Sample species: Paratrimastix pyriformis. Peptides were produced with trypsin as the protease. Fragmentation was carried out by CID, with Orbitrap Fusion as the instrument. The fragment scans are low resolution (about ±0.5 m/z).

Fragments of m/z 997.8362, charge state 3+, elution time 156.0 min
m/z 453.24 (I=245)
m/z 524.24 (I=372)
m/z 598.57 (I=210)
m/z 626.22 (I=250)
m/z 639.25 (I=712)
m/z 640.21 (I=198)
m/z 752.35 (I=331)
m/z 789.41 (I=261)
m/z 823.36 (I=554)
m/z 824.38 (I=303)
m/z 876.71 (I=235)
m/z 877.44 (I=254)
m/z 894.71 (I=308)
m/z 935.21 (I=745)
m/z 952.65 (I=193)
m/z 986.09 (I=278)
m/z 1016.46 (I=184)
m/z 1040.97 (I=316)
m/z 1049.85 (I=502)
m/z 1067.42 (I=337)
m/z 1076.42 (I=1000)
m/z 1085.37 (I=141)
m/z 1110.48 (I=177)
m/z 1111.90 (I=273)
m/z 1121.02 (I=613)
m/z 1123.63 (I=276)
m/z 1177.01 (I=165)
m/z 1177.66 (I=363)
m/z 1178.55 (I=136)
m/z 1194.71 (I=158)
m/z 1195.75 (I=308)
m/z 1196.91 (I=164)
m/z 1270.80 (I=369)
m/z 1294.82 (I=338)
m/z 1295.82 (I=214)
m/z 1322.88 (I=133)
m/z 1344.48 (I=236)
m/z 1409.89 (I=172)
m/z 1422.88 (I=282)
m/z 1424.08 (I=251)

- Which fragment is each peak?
  453.24 → y3+
524.24 → y4+
626.22 → b4+
639.25 → y5+
640.21 → y5+ 13C
752.35 → y6+
789.41 → b5+
823.36 → y7+
824.38 → y7+ 13C
877.44 → y8-NH3+
894.71 → y8+
935.21 → b14++
952.65 → b6+
1049.85 → b16++
1085.37 → b17++
1121.02 → b18++
1123.63 → y10+
1177.01 → b19++
1194.71 → y11+
1195.75 → b8+
1196.91 → b8+ 13C
1294.82 → b9+
1295.82 → b9+ 13C
1322.88 → y12+
1422.88 → b10+

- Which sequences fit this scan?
  1. [+229.1629]-ALVLYYNEVQSC[+57.0215]QAQTAALDAFMR (confidence 0.99)

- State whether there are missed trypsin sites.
  It has none.